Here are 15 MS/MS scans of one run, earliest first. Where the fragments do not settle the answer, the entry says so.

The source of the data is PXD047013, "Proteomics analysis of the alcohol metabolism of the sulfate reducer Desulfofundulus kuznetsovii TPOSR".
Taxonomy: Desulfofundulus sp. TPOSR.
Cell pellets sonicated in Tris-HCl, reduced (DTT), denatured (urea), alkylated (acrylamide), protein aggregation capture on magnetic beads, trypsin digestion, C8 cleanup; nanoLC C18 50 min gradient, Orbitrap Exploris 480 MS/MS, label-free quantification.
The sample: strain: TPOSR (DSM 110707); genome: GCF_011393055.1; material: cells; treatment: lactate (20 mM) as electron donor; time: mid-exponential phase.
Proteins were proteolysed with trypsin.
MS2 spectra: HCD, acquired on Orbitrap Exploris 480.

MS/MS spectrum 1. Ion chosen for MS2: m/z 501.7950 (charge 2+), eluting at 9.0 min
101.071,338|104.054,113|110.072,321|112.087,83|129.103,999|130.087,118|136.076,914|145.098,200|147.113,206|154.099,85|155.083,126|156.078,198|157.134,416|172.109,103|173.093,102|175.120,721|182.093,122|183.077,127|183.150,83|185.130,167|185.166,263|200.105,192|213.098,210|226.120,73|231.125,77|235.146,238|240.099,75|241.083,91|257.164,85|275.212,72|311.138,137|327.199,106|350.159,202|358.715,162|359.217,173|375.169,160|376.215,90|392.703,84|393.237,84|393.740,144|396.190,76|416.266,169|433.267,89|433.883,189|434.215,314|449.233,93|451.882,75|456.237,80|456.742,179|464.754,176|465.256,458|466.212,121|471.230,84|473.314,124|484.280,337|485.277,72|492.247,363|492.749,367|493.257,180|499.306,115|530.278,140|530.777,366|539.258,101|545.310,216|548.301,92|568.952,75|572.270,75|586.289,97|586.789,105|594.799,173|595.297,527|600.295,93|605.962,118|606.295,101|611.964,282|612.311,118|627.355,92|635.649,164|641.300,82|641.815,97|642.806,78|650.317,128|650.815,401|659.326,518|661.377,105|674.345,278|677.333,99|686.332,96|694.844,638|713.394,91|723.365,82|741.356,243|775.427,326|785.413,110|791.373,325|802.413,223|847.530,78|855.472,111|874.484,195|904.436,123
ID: KVNIVVHGH - very likely, 90%
Labelled peaks: 110.072 = immonium H, 156.078 = y(1), 213.098 = y(2), 350.159 = y(3), 449.233 = y(4), 548.301 = y(5), 661.377 = y(6), 775.427 = y(7), 847.530 = b(8), 874.484 = y(8)

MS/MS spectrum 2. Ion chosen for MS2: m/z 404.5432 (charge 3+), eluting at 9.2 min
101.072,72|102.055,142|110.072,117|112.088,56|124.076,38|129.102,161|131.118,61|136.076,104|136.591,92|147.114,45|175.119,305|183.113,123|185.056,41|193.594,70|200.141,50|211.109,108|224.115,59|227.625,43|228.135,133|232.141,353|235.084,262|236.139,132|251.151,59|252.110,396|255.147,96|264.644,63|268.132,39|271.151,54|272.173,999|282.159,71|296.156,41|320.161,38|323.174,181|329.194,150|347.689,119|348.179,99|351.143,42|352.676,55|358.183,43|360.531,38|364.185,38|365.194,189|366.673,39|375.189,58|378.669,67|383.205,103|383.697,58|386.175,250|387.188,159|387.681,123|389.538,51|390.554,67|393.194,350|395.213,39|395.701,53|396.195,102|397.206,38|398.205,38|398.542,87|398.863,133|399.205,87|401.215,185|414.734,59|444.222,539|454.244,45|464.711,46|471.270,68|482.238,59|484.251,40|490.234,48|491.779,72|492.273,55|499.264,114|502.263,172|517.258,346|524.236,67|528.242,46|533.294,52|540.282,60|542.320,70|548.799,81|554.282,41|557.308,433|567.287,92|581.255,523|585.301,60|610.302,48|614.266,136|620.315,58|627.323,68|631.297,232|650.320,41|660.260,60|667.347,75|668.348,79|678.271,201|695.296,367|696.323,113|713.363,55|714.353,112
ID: unknown

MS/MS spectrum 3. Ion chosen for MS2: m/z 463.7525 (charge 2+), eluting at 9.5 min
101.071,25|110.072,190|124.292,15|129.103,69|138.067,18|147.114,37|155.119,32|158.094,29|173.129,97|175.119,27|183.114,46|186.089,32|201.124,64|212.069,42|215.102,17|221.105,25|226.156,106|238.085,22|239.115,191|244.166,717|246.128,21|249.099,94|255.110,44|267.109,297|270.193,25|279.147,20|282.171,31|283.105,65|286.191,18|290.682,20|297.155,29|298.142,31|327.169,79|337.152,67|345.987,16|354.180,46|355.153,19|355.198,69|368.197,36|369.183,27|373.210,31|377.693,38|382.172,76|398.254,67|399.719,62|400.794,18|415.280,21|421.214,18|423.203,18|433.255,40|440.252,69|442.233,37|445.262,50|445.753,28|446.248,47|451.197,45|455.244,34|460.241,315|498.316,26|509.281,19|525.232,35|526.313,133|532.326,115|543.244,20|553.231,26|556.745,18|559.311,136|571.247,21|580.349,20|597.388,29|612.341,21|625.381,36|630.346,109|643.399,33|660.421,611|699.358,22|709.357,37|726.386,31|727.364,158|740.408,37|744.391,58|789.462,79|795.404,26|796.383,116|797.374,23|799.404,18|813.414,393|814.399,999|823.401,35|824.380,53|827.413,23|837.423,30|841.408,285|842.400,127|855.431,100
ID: IS[Dehydrated]NAVSEPK - very likely, 90%
Labelled peaks: 129.103 = y(1)-H2O, 147.114 = y(1), 155.119 = a(2), 183.114 = b(2), 226.156 = y(2)-H2O, 244.166 = y(2), 255.110 = int S[Dehydrated]NA, 279.147 = b(3)-H2O, 297.155 = b(3), 354.180 = int S[Dehydrated]NAV, 355.198 = y(3)-H2O, 368.197 = b(4), 373.210 = y(3), 442.233 = y(4)-H2O, 455.244 = precursor-NH3(2+), 460.241 = y(4), 559.311 = y(5), 612.341 = y(6)-H2O, 630.346 = y(6), 726.386 = y(7)-H2O, 727.364 = y(7)-NH3, 744.391 = y(7), 795.404 = y(8)-H2O, 796.383 = y(8)-NH3, 813.414 = y(8)

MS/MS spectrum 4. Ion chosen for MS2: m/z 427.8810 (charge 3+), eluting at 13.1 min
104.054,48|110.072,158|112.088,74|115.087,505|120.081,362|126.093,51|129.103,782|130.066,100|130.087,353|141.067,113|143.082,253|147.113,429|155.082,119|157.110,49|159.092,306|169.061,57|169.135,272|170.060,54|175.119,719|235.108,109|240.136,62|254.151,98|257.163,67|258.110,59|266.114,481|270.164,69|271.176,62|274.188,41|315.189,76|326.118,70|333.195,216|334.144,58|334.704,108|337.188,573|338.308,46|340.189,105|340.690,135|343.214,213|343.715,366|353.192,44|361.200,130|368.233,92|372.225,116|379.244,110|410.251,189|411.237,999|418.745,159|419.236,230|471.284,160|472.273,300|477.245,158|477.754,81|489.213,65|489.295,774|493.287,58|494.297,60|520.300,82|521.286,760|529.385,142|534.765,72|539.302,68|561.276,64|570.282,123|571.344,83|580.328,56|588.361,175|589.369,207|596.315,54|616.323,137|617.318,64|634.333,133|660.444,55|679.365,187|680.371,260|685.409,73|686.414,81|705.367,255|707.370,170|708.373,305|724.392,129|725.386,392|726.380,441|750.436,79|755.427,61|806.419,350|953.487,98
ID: AAADFTAW[Oxidation]REK - likely, 70%
Labelled peaks: 112.088 = immonium R-NH3, 115.087 = a(2), 120.081 = immonium F, 129.103 = y(1)-H2O, 130.066 = y(2)-NH3(2+), 130.087 = y(1)-NH3, 143.082 = b(2), 147.113 = y(1), 159.092 = immonium W, 258.110 = int AAD, 334.144 = int ADF, 353.192 = y(5)(2+), 477.245 = y(7)(2+), 534.765 = y(8)(2+), 561.276 = y(9)-H2O(2+), 570.282 = y(9)(2+), 616.323 = y(4)-H2O, 634.333 = y(4), 705.367 = y(5), 806.419 = y(6), 953.487 = y(7)

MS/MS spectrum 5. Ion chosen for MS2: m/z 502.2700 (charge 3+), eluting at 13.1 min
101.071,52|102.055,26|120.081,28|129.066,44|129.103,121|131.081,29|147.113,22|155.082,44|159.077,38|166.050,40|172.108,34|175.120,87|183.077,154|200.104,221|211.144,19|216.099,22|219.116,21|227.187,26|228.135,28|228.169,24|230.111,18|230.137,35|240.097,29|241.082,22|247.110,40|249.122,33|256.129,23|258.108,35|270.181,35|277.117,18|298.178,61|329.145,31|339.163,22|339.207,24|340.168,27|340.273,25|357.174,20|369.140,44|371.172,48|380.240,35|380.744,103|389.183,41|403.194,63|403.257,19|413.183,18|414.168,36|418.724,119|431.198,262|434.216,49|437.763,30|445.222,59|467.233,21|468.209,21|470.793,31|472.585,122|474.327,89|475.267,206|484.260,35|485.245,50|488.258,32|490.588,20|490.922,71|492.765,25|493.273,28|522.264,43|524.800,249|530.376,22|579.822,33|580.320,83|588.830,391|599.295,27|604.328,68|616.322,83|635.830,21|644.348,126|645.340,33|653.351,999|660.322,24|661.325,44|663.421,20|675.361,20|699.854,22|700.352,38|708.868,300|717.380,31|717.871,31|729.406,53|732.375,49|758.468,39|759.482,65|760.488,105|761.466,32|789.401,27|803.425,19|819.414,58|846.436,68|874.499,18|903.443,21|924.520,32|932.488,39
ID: AQEQVLSARP[Oxidation]YAR - likely, 70%
Labelled peaks: 101.071 = immonium Q, 102.055 = immonium E, 131.081 = int SA-CO, 159.077 = int SA, 172.108 = a(2), 175.120 = y(1), 183.077 = b(2)-NH3, 200.104 = b(2), 228.135 = int QV, 240.097 = int QE-H2O, 249.122 = int P[Oxidation]Y-CO, 258.108 = int QE, 277.117 = int P[Oxidation]Y, 329.145 = b(3), 418.724 = y(7)(2+), 475.267 = y(8)(2+), 522.264 = y(4), 524.800 = y(9)(2+), 579.822 = y(10)-H2O(2+), 580.320 = y(10)-NH3(2+), 588.830 = y(10)(2+), 644.348 = y(11)-H2O(2+), 653.351 = y(11)(2+), 708.868 = y(12)-NH3(2+), 717.380 = y(12)(2+), 732.375 = y(6)-NH3, 819.414 = y(7)-NH3

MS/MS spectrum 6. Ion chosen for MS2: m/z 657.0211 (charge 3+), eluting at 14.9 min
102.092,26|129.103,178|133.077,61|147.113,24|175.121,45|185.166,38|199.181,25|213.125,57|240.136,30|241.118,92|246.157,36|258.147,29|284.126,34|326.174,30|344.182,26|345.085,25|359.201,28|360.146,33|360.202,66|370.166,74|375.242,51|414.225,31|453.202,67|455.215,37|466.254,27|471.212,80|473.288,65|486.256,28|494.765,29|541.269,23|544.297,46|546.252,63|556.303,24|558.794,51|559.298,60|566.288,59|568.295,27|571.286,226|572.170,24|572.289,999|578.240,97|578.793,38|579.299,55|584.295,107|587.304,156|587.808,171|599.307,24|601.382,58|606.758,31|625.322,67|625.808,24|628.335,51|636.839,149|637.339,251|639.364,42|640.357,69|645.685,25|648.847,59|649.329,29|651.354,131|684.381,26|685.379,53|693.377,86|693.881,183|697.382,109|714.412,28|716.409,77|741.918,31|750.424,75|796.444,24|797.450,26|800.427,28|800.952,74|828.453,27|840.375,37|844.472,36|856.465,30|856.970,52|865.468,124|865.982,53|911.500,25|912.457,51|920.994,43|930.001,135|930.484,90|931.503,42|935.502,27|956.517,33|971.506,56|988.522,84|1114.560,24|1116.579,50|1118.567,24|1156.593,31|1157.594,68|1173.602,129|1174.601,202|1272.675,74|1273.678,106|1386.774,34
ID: not identified

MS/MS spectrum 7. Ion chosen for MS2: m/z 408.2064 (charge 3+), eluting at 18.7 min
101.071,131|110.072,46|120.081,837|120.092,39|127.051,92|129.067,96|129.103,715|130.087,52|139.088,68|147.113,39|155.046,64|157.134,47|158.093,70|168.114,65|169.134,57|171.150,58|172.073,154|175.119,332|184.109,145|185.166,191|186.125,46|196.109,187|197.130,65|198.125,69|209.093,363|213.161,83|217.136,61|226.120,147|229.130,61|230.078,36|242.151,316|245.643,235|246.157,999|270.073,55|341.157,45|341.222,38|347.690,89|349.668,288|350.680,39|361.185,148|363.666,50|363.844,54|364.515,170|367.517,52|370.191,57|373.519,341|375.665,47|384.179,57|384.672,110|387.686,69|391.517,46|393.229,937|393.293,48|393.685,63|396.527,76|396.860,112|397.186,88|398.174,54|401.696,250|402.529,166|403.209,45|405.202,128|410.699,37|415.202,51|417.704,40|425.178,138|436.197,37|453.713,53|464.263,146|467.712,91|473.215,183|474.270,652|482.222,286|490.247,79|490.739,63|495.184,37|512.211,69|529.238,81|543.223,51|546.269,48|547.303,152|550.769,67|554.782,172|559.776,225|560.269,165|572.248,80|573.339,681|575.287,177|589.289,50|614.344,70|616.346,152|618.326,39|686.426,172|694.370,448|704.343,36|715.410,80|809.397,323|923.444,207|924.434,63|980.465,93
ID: NKGNDFT[Dehydrated]AFAR - very likely, 90%
Labelled peaks: 120.081 = immonium F, 158.093 = y(1)-NH3, 175.119 = y(1), 226.120 = b(2)-NH3, 229.130 = y(2)-NH3, 246.157 = y(2), 347.690 = y(6)(2+), 370.191 = y(10)(3+), 393.229 = y(3), 397.186 = b(4)-NH3, 402.529 = precursor-NH3(3+), 405.202 = y(7)(2+), 453.713 = y(8)-NH3(2+), 464.263 = y(4), 482.222 = y(9)-NH3(2+), 490.739 = y(9)(2+), 512.211 = b(5)-NH3, 529.238 = b(5), 546.269 = y(10)-NH3(2+), 547.303 = y(5), 554.782 = y(10)(2+), 694.370 = y(6), 809.397 = y(7), 923.444 = y(8), 980.465 = y(9)

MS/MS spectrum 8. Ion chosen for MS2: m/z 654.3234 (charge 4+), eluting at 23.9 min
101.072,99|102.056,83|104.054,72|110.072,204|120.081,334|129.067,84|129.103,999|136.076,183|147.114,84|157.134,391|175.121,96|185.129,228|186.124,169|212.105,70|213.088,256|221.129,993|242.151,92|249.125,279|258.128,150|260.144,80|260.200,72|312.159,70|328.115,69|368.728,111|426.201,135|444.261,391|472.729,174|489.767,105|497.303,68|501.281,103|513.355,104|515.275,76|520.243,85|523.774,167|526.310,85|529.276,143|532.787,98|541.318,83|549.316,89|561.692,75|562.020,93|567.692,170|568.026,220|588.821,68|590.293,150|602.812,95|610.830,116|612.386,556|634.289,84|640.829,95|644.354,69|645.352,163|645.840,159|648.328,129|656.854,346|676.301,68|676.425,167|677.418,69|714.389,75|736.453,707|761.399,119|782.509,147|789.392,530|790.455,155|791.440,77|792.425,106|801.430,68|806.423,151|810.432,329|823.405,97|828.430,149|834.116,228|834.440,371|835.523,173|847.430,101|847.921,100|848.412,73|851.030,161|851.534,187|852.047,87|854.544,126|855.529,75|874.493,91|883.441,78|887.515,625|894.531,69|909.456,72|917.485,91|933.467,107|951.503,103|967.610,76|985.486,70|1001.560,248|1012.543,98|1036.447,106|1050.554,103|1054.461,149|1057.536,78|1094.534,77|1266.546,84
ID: TFEQYKGMTTDPDVNPNYIRPK - very likely, 90%
Labelled peaks: 101.072 = immonium Q, 102.056 = immonium E, 104.054 = immonium M, 120.081 = immonium F, 129.103 = y(1)-H2O, 136.076 = immonium Y, 147.114 = y(1), 221.129 = a(2), 249.125 = b(2), 312.159 = int PDV, 328.115 = int DPD, 426.201 = int PDVN, 444.261 = y(7)(2+), 501.281 = y(8)(2+), 513.355 = y(4), 644.354 = int PNYIR, 656.854 = y(11)(2+), 676.425 = y(5), 789.392 = y(20)(3+), 790.455 = y(6), 806.423 = y(14)-H2O(2+), 823.405 = b(21)(3+), 887.515 = y(7), 909.456 = y(16)(2+), 1001.560 = y(8)

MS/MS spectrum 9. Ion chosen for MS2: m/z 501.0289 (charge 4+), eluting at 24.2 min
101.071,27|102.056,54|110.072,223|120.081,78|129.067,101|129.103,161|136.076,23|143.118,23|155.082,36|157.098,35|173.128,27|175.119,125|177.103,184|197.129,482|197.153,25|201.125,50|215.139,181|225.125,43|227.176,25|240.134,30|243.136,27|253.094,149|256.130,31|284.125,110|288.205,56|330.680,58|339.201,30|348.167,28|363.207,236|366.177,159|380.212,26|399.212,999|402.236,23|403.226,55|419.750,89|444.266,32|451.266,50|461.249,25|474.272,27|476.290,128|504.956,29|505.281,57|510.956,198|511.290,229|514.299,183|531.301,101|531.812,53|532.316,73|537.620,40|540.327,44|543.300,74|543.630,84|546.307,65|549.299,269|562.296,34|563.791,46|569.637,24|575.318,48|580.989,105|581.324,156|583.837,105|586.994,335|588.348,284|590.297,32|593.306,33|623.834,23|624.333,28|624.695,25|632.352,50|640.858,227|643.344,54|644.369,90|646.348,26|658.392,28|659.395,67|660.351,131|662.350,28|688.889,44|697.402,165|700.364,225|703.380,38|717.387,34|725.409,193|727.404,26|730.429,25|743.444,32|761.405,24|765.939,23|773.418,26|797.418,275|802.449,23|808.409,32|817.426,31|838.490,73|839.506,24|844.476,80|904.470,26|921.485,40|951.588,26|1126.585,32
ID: Q[Deamidated]ILDHINSQLLHGKVER - very likely, 85%
Labelled peaks: 101.071 = immonium Q, 102.056 = a(1), 110.072 = immonium H, 175.119 = y(1), 215.139 = a(2), 225.125 = b(2)-H2O, 243.136 = b(2), 363.207 = y(6)(2+), 366.177 = int LDH, 403.226 = y(3), 419.750 = y(7)(2+), 476.290 = y(8)(2+), 510.956 = y(13)(3+), 511.290 = y(13)(3+) M+1, 514.299 = y(4)-NH3, 531.812 = y(9)-NH3(2+), 540.327 = y(9)(2+), 549.299 = y(14)(3+), 575.318 = y(10)-NH3(2+), 583.837 = y(10)(2+), 586.994 = y(15)(3+), 588.348 = y(5), 590.297 = b(5)-H2O, 624.695 = y(16)(3+), 632.352 = y(11)-NH3(2+), 640.858 = y(11)(2+), 688.889 = y(12)-NH3(2+), 697.402 = y(12)(2+), 703.380 = b(6)-H2O, 725.409 = y(6), 765.939 = y(13)(2+), 817.426 = b(7)-H2O, 838.490 = y(7), 951.588 = y(8)

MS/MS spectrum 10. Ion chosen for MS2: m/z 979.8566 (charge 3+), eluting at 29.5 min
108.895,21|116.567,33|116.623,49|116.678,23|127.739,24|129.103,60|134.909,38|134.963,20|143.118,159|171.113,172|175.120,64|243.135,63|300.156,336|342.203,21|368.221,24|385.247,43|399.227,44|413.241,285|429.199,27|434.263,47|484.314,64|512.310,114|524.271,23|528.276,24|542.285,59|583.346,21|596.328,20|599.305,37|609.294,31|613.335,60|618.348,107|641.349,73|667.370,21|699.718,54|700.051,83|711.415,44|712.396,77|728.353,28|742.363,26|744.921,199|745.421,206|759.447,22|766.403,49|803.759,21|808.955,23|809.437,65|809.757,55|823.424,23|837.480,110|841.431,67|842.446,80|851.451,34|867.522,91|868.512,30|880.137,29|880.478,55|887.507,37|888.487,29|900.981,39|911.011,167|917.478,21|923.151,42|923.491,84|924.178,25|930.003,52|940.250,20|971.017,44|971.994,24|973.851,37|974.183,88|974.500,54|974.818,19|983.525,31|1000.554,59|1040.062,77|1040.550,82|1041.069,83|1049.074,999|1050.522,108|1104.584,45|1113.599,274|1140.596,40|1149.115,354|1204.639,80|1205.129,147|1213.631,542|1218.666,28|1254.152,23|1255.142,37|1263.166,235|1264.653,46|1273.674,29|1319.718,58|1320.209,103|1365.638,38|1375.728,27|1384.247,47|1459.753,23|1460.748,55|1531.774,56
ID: GIELVEAEP[Oxidation]YFGKPGVPGVDRPPTQLR - likely, 70%
Labelled peaks: 143.118 = a(2), 171.113 = b(2), 175.120 = y(1), 243.135 = int IE, 300.156 = b(3), 342.203 = int ELV, 385.247 = a(4), 413.241 = b(4), 429.199 = int VEAE, 434.263 = y(7)(2+), 484.314 = a(5), 512.310 = b(5), 618.348 = y(11)(2+), 641.349 = b(6), 711.415 = y(6), 712.396 = b(7), 744.921 = y(14)(2+), 745.421 = y(14)(2+) M+1, 808.955 = y(15)(2+), 823.424 = b(8)-H2O, 837.480 = y(16)(2+), 841.431 = b(8), 867.522 = y(7), 880.137 = y(24)(3+), 880.478 = y(24)(3+) M+1, 911.011 = y(17)(2+), 923.151 = y(25)(3+), 923.491 = y(25)(3+) M+1, 973.851 = precursor-H2O(3+), 974.183 = precursor-NH3(3+), 983.525 = y(18)-H2O(2+), 1040.062 = y(19)-H2O(2+), 1040.550 = y(19)-NH3(2+), 1049.074 = y(19)(2+), 1104.584 = y(20)-H2O(2+), 1113.599 = y(20)(2+), 1140.596 = y(21)-NH3(2+), 1149.115 = y(21)(2+), 1204.639 = y(22)-H2O(2+), 1205.129 = y(22)-NH3(2+), 1213.631 = y(22)(2+), 1218.666 = y(11)-NH3, 1254.152 = y(23)-H2O(2+), 1263.166 = y(23)(2+), 1319.718 = y(24)(2+), 1320.209 = y(24)(2+) M+1, 1375.728 = y(25)-NH3(2+), 1384.247 = y(25)(2+)

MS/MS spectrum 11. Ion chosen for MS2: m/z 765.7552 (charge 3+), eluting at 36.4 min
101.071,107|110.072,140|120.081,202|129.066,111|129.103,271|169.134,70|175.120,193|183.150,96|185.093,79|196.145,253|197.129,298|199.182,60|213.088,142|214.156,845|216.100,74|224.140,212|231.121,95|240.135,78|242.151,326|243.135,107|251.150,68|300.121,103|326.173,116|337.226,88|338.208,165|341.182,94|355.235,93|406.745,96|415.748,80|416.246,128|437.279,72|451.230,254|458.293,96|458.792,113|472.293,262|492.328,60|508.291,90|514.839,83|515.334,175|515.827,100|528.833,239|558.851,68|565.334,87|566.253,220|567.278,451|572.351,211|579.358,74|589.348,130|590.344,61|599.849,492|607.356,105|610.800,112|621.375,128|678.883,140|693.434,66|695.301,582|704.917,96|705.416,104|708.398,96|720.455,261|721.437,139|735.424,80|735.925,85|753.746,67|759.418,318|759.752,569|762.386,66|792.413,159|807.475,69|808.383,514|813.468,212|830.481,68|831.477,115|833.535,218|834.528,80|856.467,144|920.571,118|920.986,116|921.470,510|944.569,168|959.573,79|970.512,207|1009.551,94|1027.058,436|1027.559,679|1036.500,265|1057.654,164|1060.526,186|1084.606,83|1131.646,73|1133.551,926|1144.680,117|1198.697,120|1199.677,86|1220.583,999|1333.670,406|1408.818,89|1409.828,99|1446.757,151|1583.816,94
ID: QILVEKHLISPDLLEN[Deamidated]FER as its M+1 isotope - long shot, 35%
Labelled peaks: 101.071 = a(1), 110.072 = immonium H, 120.081 = immonium F, 175.120 = y(1), 185.093 = int SP, 213.088 = int PD, 214.156 = a(2), 224.140 = b(2)-H2O, 242.151 = b(2), 243.135 = int LE, 251.150 = int HL, 300.121 = int SPD, 326.173 = int PDL, 337.226 = b(3)-H2O, 338.208 = b(3)-NH3, 355.235 = b(3), 415.748 = b(7)-H2O(2+), 416.246 = b(7)-NH3(2+), 437.279 = b(4)-NH3, 451.230 = y(3), 472.293 = b(8)-H2O(2+), 492.328 = int KHLI, 508.291 = int EKHL, 528.833 = b(9)-H2O(2+), 565.334 = b(5)-H2O, 566.253 = y(4), 567.278 = y(9)(2+), 572.351 = b(10)-H2O(2+), 610.800 = y(10)(2+), 621.375 = b(11)-NH3(2+), 678.883 = b(12)-NH3(2+), 693.434 = b(6)-H2O, 695.301 = y(5), 735.424 = b(13)-NH3(2+), 735.925 = b(13)-NH3(2+) M+1, 759.418 = precursor-H2O(3+), 759.752 = precursor-NH3(3+), 792.413 = y(13)(2+), 808.383 = y(6), 830.481 = b(7)-H2O, 831.477 = b(7)-NH3, 856.467 = y(14)(2+), 920.986 = y(15)(2+), 921.470 = y(7), 944.569 = b(8)-NH3, 970.512 = y(16)(2+), 1027.058 = y(17)(2+), 1027.559 = y(17)(2+) M+1, 1036.500 = y(8), 1057.654 = b(9)-NH3, 1133.551 = y(9), 1144.680 = b(10)-NH3, 1220.583 = y(10), 1333.670 = y(11), 1446.757 = y(12), 1583.816 = y(13)

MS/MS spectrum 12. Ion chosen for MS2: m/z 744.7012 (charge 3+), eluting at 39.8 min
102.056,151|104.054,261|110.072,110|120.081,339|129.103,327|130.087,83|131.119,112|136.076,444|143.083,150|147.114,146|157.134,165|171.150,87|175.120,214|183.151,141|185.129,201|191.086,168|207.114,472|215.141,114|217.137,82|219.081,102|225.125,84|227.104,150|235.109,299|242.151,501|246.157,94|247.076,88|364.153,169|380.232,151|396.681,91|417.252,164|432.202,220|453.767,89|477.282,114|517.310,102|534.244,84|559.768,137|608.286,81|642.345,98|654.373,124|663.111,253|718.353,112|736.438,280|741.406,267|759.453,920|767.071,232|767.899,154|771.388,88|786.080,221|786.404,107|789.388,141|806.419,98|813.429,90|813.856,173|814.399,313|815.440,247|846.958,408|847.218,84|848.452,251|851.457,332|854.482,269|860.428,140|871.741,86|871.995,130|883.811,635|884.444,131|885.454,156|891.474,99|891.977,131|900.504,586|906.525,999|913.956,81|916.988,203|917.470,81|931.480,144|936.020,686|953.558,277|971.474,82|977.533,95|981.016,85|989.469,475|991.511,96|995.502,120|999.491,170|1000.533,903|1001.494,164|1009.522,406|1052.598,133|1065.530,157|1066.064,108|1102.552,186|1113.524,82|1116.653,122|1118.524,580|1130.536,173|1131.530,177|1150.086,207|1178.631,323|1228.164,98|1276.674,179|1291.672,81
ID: SMEEKLAAEIMDAANNT[Dehydrated]GGAVK - long shot, 30%; or SMEEKLAAEIMD[Dehydrated]AANNTGGAVK - long shot, 5%
Labelled peaks, assuming the first: 102.056 = immonium E, 104.054 = immonium M, 129.103 = y(1)-H2O, 130.087 = y(1)-NH3, 147.114 = y(1), 191.086 = a(2), 219.081 = b(2), 718.353 = b(6), 789.388 = b(7), 813.429 = y(9), 860.428 = b(8), 989.469 = b(9), 999.491 = y(11), 1102.552 = b(10), 1130.536 = y(12), 1131.530 = y(12) M+1

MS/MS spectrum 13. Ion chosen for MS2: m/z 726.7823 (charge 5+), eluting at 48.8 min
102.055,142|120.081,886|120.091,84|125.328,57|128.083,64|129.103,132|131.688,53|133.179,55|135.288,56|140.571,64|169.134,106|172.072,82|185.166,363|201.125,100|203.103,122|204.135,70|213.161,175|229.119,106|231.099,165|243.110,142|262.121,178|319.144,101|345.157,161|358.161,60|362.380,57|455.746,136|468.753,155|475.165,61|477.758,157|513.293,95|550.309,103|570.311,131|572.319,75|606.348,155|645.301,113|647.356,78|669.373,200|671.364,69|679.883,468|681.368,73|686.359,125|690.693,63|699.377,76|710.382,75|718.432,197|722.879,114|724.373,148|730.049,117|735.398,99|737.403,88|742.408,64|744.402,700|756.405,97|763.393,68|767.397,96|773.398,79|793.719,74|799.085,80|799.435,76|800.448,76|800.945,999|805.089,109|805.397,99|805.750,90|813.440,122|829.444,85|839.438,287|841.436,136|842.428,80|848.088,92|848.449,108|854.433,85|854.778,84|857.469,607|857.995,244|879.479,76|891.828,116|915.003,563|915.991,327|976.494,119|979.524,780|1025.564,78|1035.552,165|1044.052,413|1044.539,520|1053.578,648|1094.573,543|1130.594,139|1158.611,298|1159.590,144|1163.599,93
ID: VLGYHVSTPVFNGATEEDILEFLEK[Formyl]AGLPRDGK - long shot, 15%; or VLGYHVSTPVFNGATEEDILEFLEKAGLPRDGK[Formyl] - long shot, 10%
Labelled peaks, assuming the first: 102.055 = immonium E, 120.081 = immonium F, 129.103 = y(1)-H2O, 172.072 = int NG, 185.166 = a(2), 201.125 = int DI-CO, 203.103 = int TE-CO, 204.135 = y(2), 213.161 = b(2), 229.119 = int DI, 231.099 = int TE, 243.110 = int NGA, 262.121 = int FN, 319.144 = int FNG, 358.161 = int EDI, 468.753 = b(9)-H2O(2+), 477.758 = b(9)(2+), 570.311 = b(5), 572.319 = y(5), 606.348 = y(11)(2+), 669.373 = b(6), 671.364 = y(12)-NH3(2+), 679.883 = y(12)(2+), 686.359 = b(13)(2+), 730.049 = y(19)(3+), 735.398 = y(13)-H2O(2+), 742.408 = y(7), 744.402 = y(13)(2+), 756.405 = b(7), 763.393 = b(15)-H2O(2+), 800.945 = y(14)(2+), 839.438 = b(8)-H2O, 857.469 = y(15)(2+), 915.003 = y(16)(2+), 979.524 = y(17)(2+), 1035.552 = b(10)-H2O, 1044.052 = y(18)(2+), 1053.578 = b(10), 1094.573 = y(19)(2+), 1158.611 = y(21)(2+)

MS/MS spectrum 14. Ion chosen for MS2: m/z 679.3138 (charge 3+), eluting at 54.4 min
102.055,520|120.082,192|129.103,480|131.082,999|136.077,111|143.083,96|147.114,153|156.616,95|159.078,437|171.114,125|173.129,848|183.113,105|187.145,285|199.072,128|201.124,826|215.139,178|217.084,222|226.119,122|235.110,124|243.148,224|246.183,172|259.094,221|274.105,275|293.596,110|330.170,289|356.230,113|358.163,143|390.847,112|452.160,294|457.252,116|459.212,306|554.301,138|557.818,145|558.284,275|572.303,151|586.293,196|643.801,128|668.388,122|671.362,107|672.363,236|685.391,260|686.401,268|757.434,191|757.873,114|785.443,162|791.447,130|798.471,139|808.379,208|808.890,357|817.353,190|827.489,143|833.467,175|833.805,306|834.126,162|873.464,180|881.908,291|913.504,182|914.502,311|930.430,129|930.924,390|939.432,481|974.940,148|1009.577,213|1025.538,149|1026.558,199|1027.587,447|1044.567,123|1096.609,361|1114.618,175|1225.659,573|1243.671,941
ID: SADFTLDDFLEQLQEVK with a calcium ion in place of two protons (+37.947 Da); the site is not settled - very likely, 90%
Labelled peaks: 102.055 = immonium E, 120.082 = immonium F, 129.103 = y(1)-H2O, 131.082 = a(2), 147.114 = y(1), 159.078 = b(2), 246.183 = y(2), 274.105 = b(3), 643.801 = y(10)(2+), 808.379 = y(13)(2+), 873.464 = y(7), 881.908 = y(14)(2+), 930.430 = y(15)-H2O(2+), 930.924 = y(15)-NH3(2+), 939.432 = y(15)(2+), 974.940 = y(16)(2+)

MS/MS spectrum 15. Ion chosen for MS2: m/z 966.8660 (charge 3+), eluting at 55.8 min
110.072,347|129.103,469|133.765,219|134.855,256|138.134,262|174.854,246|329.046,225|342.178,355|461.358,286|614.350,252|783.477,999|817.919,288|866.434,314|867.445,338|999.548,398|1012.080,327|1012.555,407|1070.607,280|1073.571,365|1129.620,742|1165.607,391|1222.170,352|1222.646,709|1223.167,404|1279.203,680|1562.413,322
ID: VNQLNALSEAVRN[Deamidated]FASLASEPEAVVLR - long shot, 25%; or VNQLNALSEAVRNFASLASEPEAVVLR as its M+1 isotope - long shot, 20%; or VNQLN[Deamidated]ALSEAVRNFASLASEPEAVVLR - long shot, 10%
Labelled peaks, assuming the first: 342.178 = b(3), 783.477 = y(7), 999.548 = y(9), 1073.571 = y(20)(2+), 1165.607 = y(22)(2+), 1222.646 = y(23)(2+), 1279.203 = y(24)(2+)